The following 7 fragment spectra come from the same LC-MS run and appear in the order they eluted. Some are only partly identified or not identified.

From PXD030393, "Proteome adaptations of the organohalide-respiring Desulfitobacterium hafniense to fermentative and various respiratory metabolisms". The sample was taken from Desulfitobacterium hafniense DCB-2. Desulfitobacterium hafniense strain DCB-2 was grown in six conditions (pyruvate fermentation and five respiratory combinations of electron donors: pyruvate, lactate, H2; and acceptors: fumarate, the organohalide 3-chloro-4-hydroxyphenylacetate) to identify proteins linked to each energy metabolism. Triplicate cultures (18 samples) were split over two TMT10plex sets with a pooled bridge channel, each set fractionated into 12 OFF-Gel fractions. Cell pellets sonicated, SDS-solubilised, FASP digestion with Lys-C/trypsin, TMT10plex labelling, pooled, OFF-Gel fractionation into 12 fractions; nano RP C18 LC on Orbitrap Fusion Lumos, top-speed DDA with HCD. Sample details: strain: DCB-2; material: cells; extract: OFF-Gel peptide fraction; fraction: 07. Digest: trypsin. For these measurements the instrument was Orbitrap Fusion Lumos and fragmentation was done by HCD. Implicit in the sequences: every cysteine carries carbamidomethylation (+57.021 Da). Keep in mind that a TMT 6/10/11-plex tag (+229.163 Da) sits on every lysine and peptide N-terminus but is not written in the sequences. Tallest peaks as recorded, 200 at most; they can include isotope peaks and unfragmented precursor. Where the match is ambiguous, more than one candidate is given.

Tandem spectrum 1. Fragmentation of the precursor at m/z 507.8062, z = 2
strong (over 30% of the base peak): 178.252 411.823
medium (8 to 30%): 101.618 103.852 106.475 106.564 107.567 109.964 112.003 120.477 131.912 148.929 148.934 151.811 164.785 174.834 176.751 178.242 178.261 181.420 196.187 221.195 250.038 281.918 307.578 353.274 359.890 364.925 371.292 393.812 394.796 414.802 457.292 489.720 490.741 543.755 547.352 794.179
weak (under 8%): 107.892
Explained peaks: no assignments
Call: unidentified
Measured neutral mass: 1013.598 Da

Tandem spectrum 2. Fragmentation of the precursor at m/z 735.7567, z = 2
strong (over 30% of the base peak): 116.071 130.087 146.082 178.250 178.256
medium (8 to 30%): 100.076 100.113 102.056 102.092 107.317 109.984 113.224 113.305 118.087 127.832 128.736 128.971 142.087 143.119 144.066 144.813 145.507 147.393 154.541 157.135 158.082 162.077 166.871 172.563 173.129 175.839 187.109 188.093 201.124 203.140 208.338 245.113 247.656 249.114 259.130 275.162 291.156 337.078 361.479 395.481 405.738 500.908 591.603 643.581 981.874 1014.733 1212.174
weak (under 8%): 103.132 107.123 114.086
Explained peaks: no assignments
Call: no reliable match
Measured neutral mass: 1469.499 Da

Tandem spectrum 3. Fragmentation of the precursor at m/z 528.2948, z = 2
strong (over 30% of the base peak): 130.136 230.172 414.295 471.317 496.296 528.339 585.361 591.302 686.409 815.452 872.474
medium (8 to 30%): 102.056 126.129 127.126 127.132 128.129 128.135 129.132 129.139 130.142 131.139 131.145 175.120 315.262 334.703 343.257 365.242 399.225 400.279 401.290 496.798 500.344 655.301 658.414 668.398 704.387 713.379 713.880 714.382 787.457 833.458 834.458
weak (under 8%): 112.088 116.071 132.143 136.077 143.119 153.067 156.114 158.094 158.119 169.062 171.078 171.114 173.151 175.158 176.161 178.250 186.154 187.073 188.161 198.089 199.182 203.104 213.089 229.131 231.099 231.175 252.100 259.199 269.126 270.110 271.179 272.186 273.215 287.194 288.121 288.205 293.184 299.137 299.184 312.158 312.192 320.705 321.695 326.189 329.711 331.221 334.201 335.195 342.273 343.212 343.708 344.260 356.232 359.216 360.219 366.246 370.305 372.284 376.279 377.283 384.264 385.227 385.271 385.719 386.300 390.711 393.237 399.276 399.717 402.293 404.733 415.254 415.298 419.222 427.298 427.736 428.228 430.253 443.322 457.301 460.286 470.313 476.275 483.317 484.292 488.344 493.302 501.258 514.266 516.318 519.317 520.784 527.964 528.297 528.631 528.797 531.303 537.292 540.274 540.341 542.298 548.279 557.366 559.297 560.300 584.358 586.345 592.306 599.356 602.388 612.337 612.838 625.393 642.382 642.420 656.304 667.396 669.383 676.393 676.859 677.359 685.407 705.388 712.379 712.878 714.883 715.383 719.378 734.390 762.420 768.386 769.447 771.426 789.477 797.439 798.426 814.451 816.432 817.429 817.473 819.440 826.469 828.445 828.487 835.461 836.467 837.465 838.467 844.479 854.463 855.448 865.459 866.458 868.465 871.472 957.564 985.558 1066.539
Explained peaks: no assignments
Call: no peptide assigned
Measured neutral mass: 1054.575 Da

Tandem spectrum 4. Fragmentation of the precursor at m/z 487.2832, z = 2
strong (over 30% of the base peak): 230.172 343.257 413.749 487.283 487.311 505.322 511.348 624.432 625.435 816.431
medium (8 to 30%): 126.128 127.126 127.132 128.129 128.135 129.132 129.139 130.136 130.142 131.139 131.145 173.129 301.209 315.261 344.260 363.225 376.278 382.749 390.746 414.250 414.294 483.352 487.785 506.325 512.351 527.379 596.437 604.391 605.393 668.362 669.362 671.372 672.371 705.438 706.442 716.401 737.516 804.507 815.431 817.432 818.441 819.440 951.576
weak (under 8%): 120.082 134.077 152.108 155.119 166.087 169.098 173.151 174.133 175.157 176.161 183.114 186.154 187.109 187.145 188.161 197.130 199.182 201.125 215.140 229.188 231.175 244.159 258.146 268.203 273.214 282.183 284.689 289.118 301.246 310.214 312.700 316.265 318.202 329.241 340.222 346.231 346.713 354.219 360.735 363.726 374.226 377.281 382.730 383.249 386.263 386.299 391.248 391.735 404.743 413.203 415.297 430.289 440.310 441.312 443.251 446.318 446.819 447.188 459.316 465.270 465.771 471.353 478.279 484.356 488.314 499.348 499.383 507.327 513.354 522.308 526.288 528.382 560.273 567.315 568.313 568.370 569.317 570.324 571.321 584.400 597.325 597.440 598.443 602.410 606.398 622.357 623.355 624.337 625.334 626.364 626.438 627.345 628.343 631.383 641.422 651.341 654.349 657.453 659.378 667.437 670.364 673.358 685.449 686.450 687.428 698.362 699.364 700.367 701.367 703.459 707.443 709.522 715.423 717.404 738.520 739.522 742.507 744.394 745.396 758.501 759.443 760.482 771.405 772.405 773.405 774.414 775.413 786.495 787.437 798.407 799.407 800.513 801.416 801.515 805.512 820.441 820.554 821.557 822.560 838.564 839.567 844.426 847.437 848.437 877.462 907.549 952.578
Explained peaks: no assignments
Call: unidentified
Measured neutral mass: 972.552 Da

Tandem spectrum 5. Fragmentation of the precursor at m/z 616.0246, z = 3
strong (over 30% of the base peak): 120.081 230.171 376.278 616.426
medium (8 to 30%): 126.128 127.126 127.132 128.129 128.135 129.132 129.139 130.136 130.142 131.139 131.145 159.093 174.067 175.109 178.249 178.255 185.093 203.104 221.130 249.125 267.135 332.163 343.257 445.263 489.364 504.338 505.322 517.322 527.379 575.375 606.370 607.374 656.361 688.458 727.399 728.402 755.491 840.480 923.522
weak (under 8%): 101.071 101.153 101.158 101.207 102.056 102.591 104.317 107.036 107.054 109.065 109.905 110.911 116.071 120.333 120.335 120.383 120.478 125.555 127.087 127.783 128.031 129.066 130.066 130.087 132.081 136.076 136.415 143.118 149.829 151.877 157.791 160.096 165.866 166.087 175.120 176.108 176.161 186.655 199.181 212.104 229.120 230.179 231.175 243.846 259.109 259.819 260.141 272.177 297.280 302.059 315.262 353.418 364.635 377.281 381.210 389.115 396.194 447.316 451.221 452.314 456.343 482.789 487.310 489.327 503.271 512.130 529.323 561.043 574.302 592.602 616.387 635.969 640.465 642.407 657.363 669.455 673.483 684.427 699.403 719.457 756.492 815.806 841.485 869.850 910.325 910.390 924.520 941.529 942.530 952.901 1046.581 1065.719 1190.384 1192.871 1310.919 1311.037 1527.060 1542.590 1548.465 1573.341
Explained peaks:
- 376.278: y1
- 505.322: y2
- 606.370: y3
- 719.457: y4
- 445.263: b2
- 656.361: b4
- 727.399: b5
- 840.480: b6
- 941.529: b7
- 487.310: y2-H2O
- 923.522: b7-H2O
- 699.403: a5
- 102.056: imm. E
- 159.093: imm. W
- 230.171: intact tag
- 126.128: reporter ion
- 127.126: reporter ion
- 127.132: reporter ion
- 128.129: reporter ion
- 128.135: reporter ion
- 129.132: reporter ion
- 129.139: reporter ion
- 130.136: reporter ion
- 130.142: reporter ion
- 131.139: reporter ion
- 131.145: reporter ion
- 160.096: imm. W M+1
- 231.175: intact tag M+1
- 377.281: y1 M+1
- 607.374: y3 M+1
- 657.363: b4 M+1
- 728.402: b5 M+1
- 841.485: b6 M+1
- 924.520: b7-H2O M+1
- 942.530: b7 M+1
Call: NTPNALTWLTEK (prob. 99%)
Mods: only the fixed ones; Calculated monoisotopic mass: 1845.0402 Da; Mass error: +6.4 ppm; Matched intensity: 41%; Measured neutral mass: 1845.052 Da
Probable second peptide in the scan: IIALDM[Oxidation]GSLIAGAK (3+), giving y2 447.316, b2 456.343, y3 504.338, b3 527.379, y4 575.375, b4 640.465, y5 688.458, b5 755.491, b8 1046.581

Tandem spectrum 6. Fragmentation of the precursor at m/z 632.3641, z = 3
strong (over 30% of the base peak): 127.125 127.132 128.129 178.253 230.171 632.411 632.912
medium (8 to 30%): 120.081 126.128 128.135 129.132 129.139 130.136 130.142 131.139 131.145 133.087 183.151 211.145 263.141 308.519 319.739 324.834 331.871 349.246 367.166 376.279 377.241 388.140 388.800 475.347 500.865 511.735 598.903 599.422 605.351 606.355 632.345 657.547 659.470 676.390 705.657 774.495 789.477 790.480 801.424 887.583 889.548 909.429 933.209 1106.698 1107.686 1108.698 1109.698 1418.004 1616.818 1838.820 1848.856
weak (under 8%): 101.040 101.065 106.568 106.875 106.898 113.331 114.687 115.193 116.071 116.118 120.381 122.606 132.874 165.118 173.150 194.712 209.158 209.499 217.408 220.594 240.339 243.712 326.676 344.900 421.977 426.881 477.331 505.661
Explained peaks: no assignments
Call: unidentified
Measured neutral mass: 1894.070 Da

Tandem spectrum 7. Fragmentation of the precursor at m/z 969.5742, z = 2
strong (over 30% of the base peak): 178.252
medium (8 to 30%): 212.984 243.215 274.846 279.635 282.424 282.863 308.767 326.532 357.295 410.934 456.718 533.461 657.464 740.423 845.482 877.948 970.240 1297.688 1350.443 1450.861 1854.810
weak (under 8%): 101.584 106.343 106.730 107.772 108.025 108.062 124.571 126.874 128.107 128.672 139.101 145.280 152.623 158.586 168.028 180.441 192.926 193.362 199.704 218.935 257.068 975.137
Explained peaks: no assignments
Call: no confident match
Measured neutral mass: 1937.134 Da